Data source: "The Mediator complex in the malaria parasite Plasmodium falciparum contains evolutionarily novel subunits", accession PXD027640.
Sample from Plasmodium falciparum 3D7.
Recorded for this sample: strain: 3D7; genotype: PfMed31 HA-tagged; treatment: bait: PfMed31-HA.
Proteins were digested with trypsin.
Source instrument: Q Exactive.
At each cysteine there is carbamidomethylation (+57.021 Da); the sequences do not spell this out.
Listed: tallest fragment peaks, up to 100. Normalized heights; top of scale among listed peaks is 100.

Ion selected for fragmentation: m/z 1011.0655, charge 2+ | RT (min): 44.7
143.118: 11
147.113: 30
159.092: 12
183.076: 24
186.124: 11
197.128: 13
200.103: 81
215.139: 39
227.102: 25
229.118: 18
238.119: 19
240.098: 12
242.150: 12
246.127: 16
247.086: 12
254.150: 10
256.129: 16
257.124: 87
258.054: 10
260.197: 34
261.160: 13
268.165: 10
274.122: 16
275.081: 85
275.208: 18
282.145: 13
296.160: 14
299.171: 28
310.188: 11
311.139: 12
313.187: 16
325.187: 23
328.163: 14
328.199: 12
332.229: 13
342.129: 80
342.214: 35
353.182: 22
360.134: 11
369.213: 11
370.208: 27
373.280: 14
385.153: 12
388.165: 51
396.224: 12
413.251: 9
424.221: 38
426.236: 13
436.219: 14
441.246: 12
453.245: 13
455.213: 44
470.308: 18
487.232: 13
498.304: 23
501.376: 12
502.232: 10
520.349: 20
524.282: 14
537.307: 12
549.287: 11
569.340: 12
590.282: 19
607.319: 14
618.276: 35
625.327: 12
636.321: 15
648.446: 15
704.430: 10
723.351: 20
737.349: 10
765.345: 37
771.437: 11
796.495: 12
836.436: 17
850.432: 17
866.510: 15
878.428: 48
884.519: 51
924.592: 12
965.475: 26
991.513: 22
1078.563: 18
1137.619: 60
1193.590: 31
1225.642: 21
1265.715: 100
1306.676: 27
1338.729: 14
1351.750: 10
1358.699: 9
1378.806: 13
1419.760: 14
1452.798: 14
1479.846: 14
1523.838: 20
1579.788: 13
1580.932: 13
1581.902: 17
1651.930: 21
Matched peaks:
| m/z | ion |
|---|---|
| 147.113 | y1 |
| 183.076 | b2-NH3 |
| 200.103 | b2 |
| 240.098 | b3-NH3 |
| 242.150 | int GIA |
| 257.124 | b3 |
| 275.208 | y2 |
| 299.171 | int QGI |
| 342.129 | int PED |
| 342.214 | a4 |
| 353.182 | b4-NH3 |
| 370.208 | b4 |
| 413.251 | a5 |
| 424.221 | b5-NH3 |
| 441.246 | b5 |
| 455.213 | int IPED |
| 501.376 | y4 |
| 524.282 | b6-H2O |
| 537.307 | int LYFL |
| 618.276 | int PEDLY |
| 625.327 | b7-H2O |
| 648.446 | y5 |
| 765.345 | int PEDLYF |
| 924.592 | y7 |
| 1265.715 | y10 |
| 1378.806 | y11 |
| 1479.846 | y12 |
| 1651.930 | y14 |
Ranked matches:
#1 AQGIATTIPEDLYFLIKK (confidence 99%)
Modified residues: none; Error: -4.0 ppm; Matched intensity: 39%; Backbone bonds with an ion: 12 of 17; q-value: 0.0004; Measured neutral mass: 2020.116 Da; Residues whose order the peaks leave open: A1-Q2, P9-D11, L12-Y13
Another precursor seems to contribute: NCIVVIDSHPFTTWYENTFGTTLGKK/3 at m/z 1010.16, with b2 275.081, y3 332.229, b3 388.165, b4 487.232, y7 704.430, y12 1358.699